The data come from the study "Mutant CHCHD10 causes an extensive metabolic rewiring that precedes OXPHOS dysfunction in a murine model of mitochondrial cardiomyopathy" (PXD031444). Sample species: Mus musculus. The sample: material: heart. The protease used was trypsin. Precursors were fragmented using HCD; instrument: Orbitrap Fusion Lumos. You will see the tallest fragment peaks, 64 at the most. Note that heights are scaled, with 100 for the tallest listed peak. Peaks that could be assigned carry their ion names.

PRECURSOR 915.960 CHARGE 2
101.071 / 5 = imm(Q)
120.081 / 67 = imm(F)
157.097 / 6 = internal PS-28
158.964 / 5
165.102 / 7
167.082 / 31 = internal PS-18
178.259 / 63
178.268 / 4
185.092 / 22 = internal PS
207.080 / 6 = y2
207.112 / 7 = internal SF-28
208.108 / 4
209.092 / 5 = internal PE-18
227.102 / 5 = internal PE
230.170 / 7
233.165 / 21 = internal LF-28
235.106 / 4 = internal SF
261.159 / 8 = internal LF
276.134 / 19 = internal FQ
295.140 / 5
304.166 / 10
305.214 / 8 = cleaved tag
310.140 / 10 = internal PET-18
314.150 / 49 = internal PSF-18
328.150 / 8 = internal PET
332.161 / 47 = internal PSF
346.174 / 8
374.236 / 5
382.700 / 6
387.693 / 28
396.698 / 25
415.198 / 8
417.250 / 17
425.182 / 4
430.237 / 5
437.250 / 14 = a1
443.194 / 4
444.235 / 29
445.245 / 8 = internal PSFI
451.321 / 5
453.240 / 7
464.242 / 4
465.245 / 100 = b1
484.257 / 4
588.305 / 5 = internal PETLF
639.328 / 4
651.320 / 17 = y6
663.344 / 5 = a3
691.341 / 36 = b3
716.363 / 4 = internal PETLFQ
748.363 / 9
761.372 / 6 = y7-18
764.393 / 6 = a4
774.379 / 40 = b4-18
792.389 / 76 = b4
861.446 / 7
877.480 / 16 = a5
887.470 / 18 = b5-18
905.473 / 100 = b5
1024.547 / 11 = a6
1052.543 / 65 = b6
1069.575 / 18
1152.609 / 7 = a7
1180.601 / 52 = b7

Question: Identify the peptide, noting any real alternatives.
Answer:
1. (+304.21)-C(+57.02)PETLFQPSFIGM | almost certain

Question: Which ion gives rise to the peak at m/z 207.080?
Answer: m/z 207.080 is identified as y2, representing the last 2 residues (GM), charge 1+.

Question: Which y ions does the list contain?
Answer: y2 and y6.

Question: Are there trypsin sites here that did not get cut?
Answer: It has none.

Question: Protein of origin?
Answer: Actin, alpha skeletal muscle (Acta1, P68134), residues 259 to 271; it is shared, with other genes numbering 4.